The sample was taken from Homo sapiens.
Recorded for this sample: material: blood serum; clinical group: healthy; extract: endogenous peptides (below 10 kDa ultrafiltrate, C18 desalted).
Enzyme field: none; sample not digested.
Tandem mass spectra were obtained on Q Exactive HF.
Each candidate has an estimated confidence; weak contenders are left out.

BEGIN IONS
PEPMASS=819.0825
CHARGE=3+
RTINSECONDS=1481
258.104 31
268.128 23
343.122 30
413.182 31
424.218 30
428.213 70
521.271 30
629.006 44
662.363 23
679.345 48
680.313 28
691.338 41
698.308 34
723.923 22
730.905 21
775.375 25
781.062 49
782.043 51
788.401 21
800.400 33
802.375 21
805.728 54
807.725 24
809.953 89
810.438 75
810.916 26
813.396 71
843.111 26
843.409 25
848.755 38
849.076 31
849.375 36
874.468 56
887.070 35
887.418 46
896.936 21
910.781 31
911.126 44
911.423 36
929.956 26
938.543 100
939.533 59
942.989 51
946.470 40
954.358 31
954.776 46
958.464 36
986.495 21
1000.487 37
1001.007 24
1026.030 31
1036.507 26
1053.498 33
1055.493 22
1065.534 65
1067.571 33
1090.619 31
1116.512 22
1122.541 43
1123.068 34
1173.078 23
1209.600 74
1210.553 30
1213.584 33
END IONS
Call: NPNSAIFGGARPREEVVQKEQE
P(correct): 55%
Identified fragments:
258.104 y2-H2O
413.182 b4
813.396 parent-NH3³⁺
911.423 b10-H2O
929.956 y16²⁺
1026.030 b19²⁺
1065.534 y19²⁺